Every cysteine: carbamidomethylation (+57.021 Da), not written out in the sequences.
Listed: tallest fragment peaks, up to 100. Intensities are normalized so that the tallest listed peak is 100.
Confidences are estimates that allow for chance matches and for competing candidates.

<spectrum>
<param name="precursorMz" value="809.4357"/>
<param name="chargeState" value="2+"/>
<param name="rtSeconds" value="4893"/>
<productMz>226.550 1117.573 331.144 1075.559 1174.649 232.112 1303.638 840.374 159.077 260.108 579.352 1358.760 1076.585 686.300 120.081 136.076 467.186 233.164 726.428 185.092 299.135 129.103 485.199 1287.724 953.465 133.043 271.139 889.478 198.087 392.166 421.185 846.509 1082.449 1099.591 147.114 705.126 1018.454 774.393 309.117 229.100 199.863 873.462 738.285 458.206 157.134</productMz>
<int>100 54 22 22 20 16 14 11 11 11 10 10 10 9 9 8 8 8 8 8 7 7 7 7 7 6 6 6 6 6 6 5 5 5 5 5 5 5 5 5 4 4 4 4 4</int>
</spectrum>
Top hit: CVALVNDTVGTLLSR
Probability correct: 90%
PTMs: only the fixed ones
Calculated monoisotopic mass: 1616.8556 Da
Backbone bonds with an ion: 5 of 14
Precursor neutral mass: 1616.857 Da
Matched peaks:
a1	133.04
a2	232.11
b2	260.11
b3	331.14
y8	846.51
y10	1075.56
y11	1174.65
y12	1287.72
y13	1358.76
Likely co-fragmented peptide: GGTTGEPMYFFATIK/2 at m/z 810.39, with y1 147.11, y5 579.35, y7 889.48, y9 1117.57, y11 1303.64

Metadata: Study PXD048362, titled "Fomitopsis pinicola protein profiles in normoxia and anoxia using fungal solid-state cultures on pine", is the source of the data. Sampled organism(s): Fomitopsis pinicola. Peptides were produced with trypsin as the protease. Instrument used: Orbitrap Exploris 480.